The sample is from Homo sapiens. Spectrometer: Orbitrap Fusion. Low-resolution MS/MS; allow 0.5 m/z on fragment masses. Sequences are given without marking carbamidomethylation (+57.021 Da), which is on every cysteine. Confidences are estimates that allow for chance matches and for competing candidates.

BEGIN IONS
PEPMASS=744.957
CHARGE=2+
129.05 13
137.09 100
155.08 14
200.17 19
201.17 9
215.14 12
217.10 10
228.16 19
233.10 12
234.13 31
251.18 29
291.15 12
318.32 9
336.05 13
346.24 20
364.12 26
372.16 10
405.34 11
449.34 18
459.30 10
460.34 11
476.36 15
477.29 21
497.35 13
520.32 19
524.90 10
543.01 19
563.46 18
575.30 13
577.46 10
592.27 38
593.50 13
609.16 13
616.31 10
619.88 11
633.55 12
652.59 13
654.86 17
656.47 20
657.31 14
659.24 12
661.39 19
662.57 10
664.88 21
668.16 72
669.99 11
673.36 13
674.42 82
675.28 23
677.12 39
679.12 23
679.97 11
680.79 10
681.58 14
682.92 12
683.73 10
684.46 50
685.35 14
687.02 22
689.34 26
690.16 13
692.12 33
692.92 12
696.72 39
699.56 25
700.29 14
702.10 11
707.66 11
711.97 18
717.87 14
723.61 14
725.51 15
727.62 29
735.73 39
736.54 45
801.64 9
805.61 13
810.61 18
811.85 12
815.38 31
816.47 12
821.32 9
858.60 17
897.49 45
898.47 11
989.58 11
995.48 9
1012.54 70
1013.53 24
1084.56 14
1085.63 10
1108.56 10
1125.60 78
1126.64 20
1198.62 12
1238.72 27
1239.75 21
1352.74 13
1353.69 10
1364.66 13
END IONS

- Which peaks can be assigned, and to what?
  m/z 155.08: y1 +K[+8.0142]
m/z 291.15: y2 +K[+8.0142]
m/z 405.34: y3 +N
m/z 476.36: y4 +A
m/z 674.42: y6 +PT
m/z 810.61: y7 +K[+8.0142]
m/z 897.49: y8 +S
m/z 1012.54: y9 +D
m/z 1125.60: y10 +L
m/z 563.46: y10++
m/z 1238.72: y11 +I
m/z 619.88: y11++
m/z 1352.74: y12 +N
m/z 677.12: y12++
m/z 251.18: b2 +K[+8.0142]N
m/z 364.12: b3 +I
m/z 477.29: b4 +L
m/z 592.27: b5 +D
m/z 815.38: b7 +SK[+8.0142]
m/z 1084.56: b10 +PTA
m/z 1198.62: b11 +N
m/z 137.09: y1-H2O
m/z 1108.56: y10-NH3
m/z 233.10: b2-H2O
m/z 234.13: b2-NH3
m/z 346.24: b3-H2O
m/z 459.30: b4-H2O
m/z 575.30: b5-NH3
m/z 661.39: b6-H2O
m/z 449.34: y8++ or a4
m/z 995.48: b9-H2O or y9-NH3
m/z 735.73: p-H2O++
m/z 662.57: b6-H2O 13C
m/z 675.28: y6 13C
m/z 816.47: b7 13C
m/z 898.47: y8 13C
m/z 1085.63: b10 13C
m/z 1126.64: y10 13C
m/z 1239.75: y11 13C
m/z 1353.69: y12 13C

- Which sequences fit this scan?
  K[+8.0142]NILDSK[+8.0142]PTANK[+8.0142]K[+8.0142]
Est. probability: 99%

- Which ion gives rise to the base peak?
  The peak at m/z 137.09 is the ion y1-H2O, which here means the last residue (K), charge 1+ after loss of water.

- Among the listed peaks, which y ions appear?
  y1, y2, y3, y4, y6, y7, y8, y9, y10, y11 and y12.

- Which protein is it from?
  Coronin-1C (CORO1C, Q9ULV4), residues 407 to 419.